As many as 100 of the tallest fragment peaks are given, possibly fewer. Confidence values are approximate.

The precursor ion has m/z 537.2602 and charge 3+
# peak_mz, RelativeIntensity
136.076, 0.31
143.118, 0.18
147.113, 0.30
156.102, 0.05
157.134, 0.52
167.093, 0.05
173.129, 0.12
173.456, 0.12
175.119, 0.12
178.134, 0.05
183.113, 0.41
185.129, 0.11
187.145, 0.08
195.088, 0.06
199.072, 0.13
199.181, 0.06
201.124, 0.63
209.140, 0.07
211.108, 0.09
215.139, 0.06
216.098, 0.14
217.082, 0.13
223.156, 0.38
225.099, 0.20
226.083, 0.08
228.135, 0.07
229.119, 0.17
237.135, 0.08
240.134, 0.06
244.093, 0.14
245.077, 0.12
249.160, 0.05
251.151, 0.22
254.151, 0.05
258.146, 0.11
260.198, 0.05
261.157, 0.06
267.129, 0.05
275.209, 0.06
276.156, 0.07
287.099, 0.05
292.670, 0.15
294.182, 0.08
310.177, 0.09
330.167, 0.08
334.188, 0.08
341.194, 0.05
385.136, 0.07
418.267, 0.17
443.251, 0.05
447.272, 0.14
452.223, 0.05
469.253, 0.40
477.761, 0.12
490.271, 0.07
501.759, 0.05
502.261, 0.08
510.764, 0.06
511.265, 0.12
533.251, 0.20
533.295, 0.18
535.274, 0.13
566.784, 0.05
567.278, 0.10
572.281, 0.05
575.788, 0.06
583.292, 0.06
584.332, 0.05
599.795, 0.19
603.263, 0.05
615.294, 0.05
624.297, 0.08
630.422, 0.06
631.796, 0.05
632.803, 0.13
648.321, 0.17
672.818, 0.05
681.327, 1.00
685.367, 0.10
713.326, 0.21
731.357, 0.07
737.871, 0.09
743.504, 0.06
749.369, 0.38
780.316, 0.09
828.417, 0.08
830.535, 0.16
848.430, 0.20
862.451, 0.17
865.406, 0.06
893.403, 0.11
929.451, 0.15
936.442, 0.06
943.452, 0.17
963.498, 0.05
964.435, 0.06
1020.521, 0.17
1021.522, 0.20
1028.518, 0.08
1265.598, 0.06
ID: ALYEDRESIPNM[+15.9949]R (fairly confident)
Mods: oxidation on M12
Elemental formula: C67H108N20O24S
Monoisotopic mass: 1608.7566 Da
Precursor mass error: +1.3 ppm
Explained intensity: 26%
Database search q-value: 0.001
Protein: Beta-eliminating lyase (tnaA, D5RF17)
Residues the ladder does not order: A1-L2, D5-S8, P10-M12
Fragment annotation: 136.076 [imm(Y)], 157.134 [a2], 175.119 [y1], 185.129 [b2], 267.129 [y4++], 469.253 [y4-CH4SO], 533.251 [y4], 535.274 [y9-CH4SO++], 567.278 [y9++], 599.795 [y10-CH4SO++], 631.796 [y10++], 681.327 [y11-CH4SO++], 713.326 [y11++], 936.442 [a8], 964.435 [b8]

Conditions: The sample under study is from Fusobacterium nucleatum subsp. nucleatum ATCC 23726. Conditions of this sample: strain: ATCC 23726; material: cells; genome: NZ_CP028109.1. Protein cleavage by trypsin. For these measurements the instrument was Orbitrap Fusion and fragmentation was done by HCD.